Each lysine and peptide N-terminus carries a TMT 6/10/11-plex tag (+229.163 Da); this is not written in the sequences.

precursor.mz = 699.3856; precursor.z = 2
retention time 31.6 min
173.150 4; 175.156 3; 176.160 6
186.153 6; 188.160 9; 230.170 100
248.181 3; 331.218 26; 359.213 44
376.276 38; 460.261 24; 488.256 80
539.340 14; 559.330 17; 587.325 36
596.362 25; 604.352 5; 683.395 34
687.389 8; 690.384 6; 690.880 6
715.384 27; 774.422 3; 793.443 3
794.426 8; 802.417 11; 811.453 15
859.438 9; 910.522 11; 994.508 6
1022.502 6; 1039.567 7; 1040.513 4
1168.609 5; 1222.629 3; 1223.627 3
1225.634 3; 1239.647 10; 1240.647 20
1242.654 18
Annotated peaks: y1 +K = 376.276, y2 +Y = 539.340, y3 +G = 596.362, y4 +S = 683.395, y5 +Q = 811.453, y6 +V = 910.522, y7 +E = 1039.567, b1 +E = 359.213, b2 +E = 488.256, b3 +V = 587.325, b4 +Q = 715.384, b5 +S = 802.417, b6 +G = 859.438, b7 +Y = 1022.502, y5-H2O = 793.443, y5-NH3 = 794.426, a1 = 331.218, a2 = 460.261, a3 = 559.330, a4 = 687.389, a5 = 774.422, a7 = 994.508, p-H2O^2 = 690.384, p-NH3^2 = 690.880, tag ion = 230.170
Sequence: EEVQSGYK (prob. 99%)
Bonds covered: 7 of 7
From protein: MICOS complex subunit (Mic26-27, Q9VEY5)
Protein positions: 77-84
Measured neutral mass: 1396.757 Da

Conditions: Biological source: Drosophila melanogaster. Sample conditions: run type: fraction series; strain: w1118; material: thorax (skeletal muscle), male; mixed conditions: age 1 week and 8 weeks; fraction: 3. Proteolysis: trypsin. Which instrument and fragmentation? Orbitrap Fusion and HCD.